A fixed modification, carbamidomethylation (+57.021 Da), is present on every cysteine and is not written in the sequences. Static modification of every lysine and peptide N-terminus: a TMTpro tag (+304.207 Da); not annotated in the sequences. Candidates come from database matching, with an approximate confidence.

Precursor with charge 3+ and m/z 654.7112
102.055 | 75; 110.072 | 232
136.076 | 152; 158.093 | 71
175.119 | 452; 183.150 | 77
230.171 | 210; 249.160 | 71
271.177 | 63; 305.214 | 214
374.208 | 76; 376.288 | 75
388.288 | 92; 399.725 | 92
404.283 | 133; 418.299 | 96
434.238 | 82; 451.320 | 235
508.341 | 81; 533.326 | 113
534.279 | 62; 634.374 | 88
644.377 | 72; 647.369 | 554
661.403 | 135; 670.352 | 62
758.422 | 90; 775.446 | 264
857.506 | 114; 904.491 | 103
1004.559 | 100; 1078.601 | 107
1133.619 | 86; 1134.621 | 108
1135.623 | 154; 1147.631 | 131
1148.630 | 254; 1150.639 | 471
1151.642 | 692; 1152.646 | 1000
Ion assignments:
451.320	y_1
418.299	b_1
634.374	b_3
1004.559	b_6
857.506	b_5-H2O
102.055	immonium E
110.072	immonium H
305.214	intact tag
Proposed peptide: ISELQEHIQEK, 90%
Molecular formula: C74[13C]14H146N18[15N]4O27 | Intensity explained: 16% | Cleavages seen: 4 of 10
Probable second peptide in the scan: VENPIYLR, charge 2, m/z 654.38; its peaks: y_1 175.119, b_2 533.326, b_3 647.369, y_5 661.403, y_6 775.446, y_7 904.491

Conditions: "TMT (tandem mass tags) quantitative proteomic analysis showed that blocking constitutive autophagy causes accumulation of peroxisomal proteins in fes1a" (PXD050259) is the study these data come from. The analysed material came from Arabidopsis thaliana. Sample details: material: seedlings; medium: MS solid medium. Enzyme used for proteolysis: trypsin. The mass spectrometer used was Q Exactive HF, with HCD as the fragmentation method.